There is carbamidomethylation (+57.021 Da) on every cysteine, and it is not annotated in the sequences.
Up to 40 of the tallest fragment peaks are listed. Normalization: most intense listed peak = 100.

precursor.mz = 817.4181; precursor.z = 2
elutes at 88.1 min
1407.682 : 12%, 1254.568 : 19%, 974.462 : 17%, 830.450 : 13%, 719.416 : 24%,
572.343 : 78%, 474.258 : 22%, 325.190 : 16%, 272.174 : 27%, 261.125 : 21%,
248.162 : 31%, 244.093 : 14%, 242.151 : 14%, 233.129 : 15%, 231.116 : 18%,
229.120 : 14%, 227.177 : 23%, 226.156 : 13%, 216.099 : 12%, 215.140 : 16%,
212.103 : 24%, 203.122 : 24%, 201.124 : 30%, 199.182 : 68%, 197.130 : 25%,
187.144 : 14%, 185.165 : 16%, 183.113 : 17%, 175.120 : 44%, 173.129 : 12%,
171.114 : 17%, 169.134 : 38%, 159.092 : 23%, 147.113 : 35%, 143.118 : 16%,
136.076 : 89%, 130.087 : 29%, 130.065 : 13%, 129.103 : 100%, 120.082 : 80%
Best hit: ILGDDCLQFPNITK
Confidence: 90%
PTMs: only the fixed ones
Molecular formula: C72H116N18O23S
Calculated mass: 1632.8181 Da
Share of listed intensity explained: 44%
Cleavages seen: 5 of 13
From protein: Beta sliding clamp (dnaN, A0A2C9CIQ4)
Protein's organism: Kuenenia stuttgartiensis
Matched peaks: 120.082 (immonium F); 129.103 (y1-H2O); 130.087 (y1-NH3); 147.113 (y1); 199.182 (a2); 227.177 (b2); 248.162 (y2); 325.190 (PNI internal); 572.343 (y5); 719.416 (y6); 830.450 (y7-NH3)

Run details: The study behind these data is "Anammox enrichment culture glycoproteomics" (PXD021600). Organisms in this study: Candidatus Kuenenia stuttgartensis and Candidatus Brocadia sapporoensis. Recorded for this sample: material: enrichment culture biomass. The protease here was trypsin. Mass spectrometer: Q Exactive. Fragmentation method: HCD.